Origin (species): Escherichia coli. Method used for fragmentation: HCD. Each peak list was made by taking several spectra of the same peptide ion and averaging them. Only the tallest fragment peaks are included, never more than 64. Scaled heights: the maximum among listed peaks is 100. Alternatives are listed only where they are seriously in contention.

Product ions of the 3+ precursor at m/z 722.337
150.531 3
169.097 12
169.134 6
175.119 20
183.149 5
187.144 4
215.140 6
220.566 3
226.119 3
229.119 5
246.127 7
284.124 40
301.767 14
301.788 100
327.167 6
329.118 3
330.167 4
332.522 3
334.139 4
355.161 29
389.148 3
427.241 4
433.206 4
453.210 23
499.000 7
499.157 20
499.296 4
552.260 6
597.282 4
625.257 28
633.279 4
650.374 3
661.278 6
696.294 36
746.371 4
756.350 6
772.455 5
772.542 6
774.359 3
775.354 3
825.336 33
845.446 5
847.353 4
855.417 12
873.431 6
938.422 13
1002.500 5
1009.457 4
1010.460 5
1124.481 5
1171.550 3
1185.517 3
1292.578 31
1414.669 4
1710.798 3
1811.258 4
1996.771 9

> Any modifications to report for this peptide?
Yes, carbamidomethylation on C1.

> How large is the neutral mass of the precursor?
2163.989 Da, from (m/z − 1.00728) × 3.

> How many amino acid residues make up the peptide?
Its length is 20 residues.

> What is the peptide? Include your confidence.
1. C[Carbamidomethyl]IGGSWLVPADALEAGDYDR (near certain, 99%)

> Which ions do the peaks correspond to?
175.119 is y(1)+; 453.210 is y(3)+; 625.257 is y(5)+; 696.294 is y(6)+; 825.336 is y(7)+; 938.422 is y(8)+; 1009.457 is y(9)+; 1124.481 is y(10)+; 1292.578 is y(12)+; 661.278 is b(6)+; 774.359 is b(7)+; 873.431 is b(8)+; 756.350 is b(7)-H2O+; 855.417 is b(8)-H2O+; 246.127 is a(2)+; 633.279 is a(6)+; 746.371 is a(7)+; 284.124 is PAD internal; 355.161 is PADA internal; 597.282 is PADALE internal; 775.354 is b(7)+ iso1; 1010.460 is y(9)+ iso1

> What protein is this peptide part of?
KHG/KDPG aldolase (eda, P0A955), residues 180 to 199.

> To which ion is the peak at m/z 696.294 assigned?
The ion y(6)+ accounts for m/z 696.294: the last 6 residues (AGDYDR), charge 1+.

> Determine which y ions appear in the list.
y1, y3, y5, y6, y7, y8, y9, y10 and y12.

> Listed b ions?
b6, b7 and b8.